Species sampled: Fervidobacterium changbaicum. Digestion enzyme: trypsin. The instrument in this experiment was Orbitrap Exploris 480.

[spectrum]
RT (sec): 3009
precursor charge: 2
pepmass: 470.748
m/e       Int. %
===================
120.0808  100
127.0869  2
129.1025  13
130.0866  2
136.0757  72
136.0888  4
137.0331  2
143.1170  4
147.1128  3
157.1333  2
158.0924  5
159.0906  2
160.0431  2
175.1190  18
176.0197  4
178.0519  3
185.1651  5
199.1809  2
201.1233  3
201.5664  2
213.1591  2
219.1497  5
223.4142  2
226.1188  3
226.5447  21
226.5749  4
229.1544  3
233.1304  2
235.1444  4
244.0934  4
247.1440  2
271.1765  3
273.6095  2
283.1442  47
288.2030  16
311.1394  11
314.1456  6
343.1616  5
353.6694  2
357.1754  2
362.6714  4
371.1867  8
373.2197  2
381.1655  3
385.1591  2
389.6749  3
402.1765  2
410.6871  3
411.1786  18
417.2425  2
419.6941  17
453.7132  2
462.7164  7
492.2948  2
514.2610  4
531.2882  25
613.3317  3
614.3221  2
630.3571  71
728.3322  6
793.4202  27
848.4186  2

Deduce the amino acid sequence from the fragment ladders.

The precursor has m/z 470.748 and charge 2+, which gives a neutral mass of 939.481 Da.

y ladder, read from the C-terminal end, beginning with water plus a proton (19.018):
y1 175.1190: +156.1012 = R
y2 288.2030: +113.0840 = L/I
y3 417.2425: +129.0395 = E
y4 531.2882: +114.0457 = N
y5 630.3571: +99.0689 = V
y6 793.4202: +163.0631 = Y
Last y ion to whole peptide (MH+): 147.07 = F

This spectrum was matched to FYVNELR, which has a computed mass of 939.481 Da. Caveat: nothing in these steps tells L from I.

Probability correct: 99%
Ions assigned: 120.08 (imm F), 136.08 (imm Y), 158.09 (y1-NH3), 175.12 (y1), 244.09 (internal NE), 271.18 (y2-NH3), 283.14 (a2), 288.20 (y2), 311.14 (b2), 343.16 (internal VNE), 357.18 (internal NEL), 417.24 (y3), 514.26 (y4-NH3), 531.29 (y4), 613.33 (y5-NH3), 630.36 (y5), 793.42 (y6)